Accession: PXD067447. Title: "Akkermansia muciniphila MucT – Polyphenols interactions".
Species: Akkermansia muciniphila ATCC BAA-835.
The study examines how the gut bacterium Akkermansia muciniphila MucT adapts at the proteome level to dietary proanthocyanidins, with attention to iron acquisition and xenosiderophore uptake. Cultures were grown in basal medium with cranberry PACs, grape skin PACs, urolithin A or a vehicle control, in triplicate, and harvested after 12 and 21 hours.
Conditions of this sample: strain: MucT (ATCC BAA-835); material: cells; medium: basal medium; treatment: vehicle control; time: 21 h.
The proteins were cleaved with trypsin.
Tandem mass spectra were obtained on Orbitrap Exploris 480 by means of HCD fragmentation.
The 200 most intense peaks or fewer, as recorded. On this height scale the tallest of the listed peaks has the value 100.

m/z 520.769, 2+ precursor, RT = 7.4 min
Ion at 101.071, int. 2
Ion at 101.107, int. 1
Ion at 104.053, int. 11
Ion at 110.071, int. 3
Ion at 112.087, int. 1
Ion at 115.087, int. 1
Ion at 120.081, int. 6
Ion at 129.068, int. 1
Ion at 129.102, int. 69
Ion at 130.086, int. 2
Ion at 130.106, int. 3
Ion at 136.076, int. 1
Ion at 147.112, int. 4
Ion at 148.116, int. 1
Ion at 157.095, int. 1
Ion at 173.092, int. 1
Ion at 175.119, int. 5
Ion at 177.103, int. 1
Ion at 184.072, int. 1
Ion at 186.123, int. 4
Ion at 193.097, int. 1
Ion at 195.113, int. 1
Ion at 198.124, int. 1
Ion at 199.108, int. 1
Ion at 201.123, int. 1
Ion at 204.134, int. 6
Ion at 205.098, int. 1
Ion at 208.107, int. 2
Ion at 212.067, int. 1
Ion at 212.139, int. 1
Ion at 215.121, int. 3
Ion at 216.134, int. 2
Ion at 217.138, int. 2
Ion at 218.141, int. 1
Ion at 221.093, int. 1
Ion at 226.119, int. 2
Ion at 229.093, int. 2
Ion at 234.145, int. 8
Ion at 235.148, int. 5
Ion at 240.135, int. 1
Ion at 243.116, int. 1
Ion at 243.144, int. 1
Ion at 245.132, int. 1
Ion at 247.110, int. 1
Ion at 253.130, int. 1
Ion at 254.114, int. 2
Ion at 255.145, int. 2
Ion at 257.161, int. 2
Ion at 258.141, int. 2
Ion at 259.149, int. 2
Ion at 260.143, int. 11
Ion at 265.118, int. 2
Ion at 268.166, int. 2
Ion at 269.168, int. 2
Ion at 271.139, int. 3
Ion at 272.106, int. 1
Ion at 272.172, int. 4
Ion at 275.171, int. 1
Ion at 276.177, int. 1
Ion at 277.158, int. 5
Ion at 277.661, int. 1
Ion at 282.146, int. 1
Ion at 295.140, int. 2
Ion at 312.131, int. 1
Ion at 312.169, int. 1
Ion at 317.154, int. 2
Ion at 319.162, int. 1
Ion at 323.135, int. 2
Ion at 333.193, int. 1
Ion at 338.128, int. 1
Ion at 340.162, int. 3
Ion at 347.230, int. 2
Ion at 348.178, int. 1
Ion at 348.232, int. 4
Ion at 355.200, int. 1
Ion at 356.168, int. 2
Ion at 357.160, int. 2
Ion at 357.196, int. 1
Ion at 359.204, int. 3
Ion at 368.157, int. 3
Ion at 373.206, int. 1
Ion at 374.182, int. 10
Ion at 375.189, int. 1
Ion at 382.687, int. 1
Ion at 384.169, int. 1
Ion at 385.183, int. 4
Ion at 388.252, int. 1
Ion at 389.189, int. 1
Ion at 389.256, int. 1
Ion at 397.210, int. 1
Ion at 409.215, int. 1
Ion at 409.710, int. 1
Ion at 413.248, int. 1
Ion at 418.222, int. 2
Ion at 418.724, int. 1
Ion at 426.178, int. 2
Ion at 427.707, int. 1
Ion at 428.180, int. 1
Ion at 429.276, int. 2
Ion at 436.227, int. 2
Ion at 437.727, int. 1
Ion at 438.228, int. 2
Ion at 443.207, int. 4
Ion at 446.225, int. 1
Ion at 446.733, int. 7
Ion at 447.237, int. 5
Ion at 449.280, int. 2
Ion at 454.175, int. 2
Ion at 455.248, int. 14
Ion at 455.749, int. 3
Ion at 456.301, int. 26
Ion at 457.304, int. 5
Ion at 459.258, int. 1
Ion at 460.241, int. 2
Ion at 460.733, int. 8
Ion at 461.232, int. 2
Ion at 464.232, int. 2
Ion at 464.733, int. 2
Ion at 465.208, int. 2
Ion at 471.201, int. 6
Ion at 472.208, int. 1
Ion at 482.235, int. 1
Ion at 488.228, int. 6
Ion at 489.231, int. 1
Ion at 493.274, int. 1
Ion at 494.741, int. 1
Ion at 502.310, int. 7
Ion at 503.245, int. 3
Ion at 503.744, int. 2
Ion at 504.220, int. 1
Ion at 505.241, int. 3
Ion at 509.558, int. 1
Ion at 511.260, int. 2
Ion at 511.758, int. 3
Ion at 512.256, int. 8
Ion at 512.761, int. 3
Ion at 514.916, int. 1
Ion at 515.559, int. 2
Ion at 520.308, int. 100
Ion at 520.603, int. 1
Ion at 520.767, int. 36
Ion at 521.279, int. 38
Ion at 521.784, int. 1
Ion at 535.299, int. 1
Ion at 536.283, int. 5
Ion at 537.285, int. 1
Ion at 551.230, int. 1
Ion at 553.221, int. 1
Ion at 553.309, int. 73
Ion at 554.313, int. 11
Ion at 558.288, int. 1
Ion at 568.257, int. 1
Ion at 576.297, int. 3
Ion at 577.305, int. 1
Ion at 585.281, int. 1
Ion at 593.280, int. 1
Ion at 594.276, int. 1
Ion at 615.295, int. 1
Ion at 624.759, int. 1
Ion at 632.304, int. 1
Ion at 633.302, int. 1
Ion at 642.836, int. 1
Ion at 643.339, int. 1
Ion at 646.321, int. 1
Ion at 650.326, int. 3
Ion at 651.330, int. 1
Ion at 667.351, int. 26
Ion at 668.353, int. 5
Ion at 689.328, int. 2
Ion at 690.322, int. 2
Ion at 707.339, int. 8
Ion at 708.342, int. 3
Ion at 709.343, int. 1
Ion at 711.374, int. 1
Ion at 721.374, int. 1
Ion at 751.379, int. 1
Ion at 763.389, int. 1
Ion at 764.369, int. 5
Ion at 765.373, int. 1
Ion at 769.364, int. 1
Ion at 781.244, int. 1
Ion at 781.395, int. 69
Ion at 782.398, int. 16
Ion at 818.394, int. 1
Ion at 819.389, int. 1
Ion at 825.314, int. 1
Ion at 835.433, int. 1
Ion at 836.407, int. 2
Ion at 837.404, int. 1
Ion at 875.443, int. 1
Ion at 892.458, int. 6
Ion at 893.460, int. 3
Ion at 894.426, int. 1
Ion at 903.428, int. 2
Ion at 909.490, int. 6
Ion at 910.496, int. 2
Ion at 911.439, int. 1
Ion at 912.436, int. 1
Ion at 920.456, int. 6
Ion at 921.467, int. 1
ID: MKNNPPSPR
Chance of being right: 0.99
Modified residues: none
Share of listed intensity explained: 45%
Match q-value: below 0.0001
From protein: Sun protein (Amuc_0561, B2UP28)
Protein's organism: Akkermansia muciniphila
Neutral mass: 1039.523 Da
Order not shown by the fragments: none
Peak assignments:
m/z 175.119: y1
m/z 272.172: y2
m/z 359.204: y3
m/z 553.309: y5
m/z 277.158: y5 2+
m/z 667.351: y6
m/z 781.395: y7
m/z 909.490: y8
m/z 455.248: y8 2+
m/z 260.143: b2
m/z 374.182: b3
m/z 488.228: b4
m/z 585.281: b5
m/z 769.364: b7
m/z 385.183: b7 2+
m/z 255.145: y2-NH3
m/z 535.299: y5-H2O
m/z 536.283: y5-NH3
m/z 650.326: y6-NH3
m/z 763.389: y7-H2O
m/z 764.369: y7-NH3
m/z 382.687: y7-NH3 2+
m/z 892.458: y8-NH3
m/z 446.733: y8-NH3 2+
m/z 243.116: b2-NH3
m/z 357.160: b3-NH3
m/z 471.201: b4-NH3
m/z 568.257: b5-NH3
m/z 512.256: precursor-NH3 2+
m/z 520.767: precursor 2+
m/z 195.113: internal PP
m/z 229.093: internal NN
m/z 243.144: internal KN
m/z 282.146: internal PPS
m/z 101.107: K immonium
m/z 104.053: M immonium
m/z 112.087: R-NH3 immonium
m/z 277.661: y5 2+ M+1
m/z 375.189: b3 M+1
m/z 447.237: y8-NH3 2+ M+1
m/z 455.749: y8 2+ M+1
m/z 472.208: b4-NH3 M+1
m/z 489.231: b4 M+1
m/z 512.761: precursor-NH3 2+ M+1
m/z 537.285: y5-NH3 M+1
m/z 554.313: y5 M+1
m/z 651.330: y6-NH3 M+1
m/z 668.353: y6 M+1
m/z 765.373: y7-NH3 M+1
m/z 782.398: y7 M+1
m/z 893.460: y8-NH3 M+1
m/z 910.496: y8 M+1